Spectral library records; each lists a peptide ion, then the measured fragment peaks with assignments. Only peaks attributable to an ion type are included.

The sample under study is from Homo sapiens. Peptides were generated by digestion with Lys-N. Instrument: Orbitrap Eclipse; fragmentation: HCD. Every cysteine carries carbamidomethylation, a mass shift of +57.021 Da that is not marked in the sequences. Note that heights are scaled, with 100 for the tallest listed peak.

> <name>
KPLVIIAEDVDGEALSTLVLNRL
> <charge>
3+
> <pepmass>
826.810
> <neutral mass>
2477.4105
| m/z | intensità | assegnazione |
| :-: | :-: | :-: |
| 157.133 | 6 | internal IA-CO |
| 185.128 | 6 | internal IA |
| 187.071 | 12 | internal GE |
| 201.087 | 6 | internal AE |
| 258.108 | 7 | internal GEA |
| 288.202 | 6 | y2+ |
| 302.098 | 11 | internal DGE |
| 310.212 | 5 | internal PLV |
| 316.113 | 7 | internal AED |
| 339.238 | 4 | b3+ |
| 373.133 | 4 | internal DGEA |
| 402.245 | 30 | y3+ |
| 423.298 | 5 | internal PLVI |
| 429.197 | 4 | internal IAED |
| 438.307 | 14 | b4+ |
| 490.295 | 7 | b9++ |
| 515.329 | 52 | y4+ |
| 551.391 | 17 | b5+ |
| 597.343 | 9 | b11++ |
| 614.397 | 71 | y5+ |
| 625.851 | 12 | b12++ |
| 664.473 | 24 | b6+ |
| 681.364 | 4 | b13-H2O++ |
| 690.372 | 18 | b13++ |
| 725.890 | 17 | b14++ |
| 727.483 | 39 | y6+ |
| 735.510 | 14 | b7+ |
| 828.529 | 43 | y7+ |
| 864.557 | 11 | b8+ |
| 897.551 | 7 | y8-H2O+ |
| 915.560 | 100 | y8+ |
| 979.579 | 31 | b9+ |
| 1028.644 | 34 | y9+ |
| 1078.649 | 21 | b10+ |
| 1099.680 | 23 | y10+ |
| 1193.677 | 17 | b11+ |
| 1250.695 | 15 | b12+ |
| 1285.737 | 5 | y12+ |
| 1379.739 | 15 | b13+ |
| 1400.780 | 6 | y13+ |
| 1450.780 | 22 | b14+ |
| 1563.858 | 3 | b15+ |
END
How sure: 99%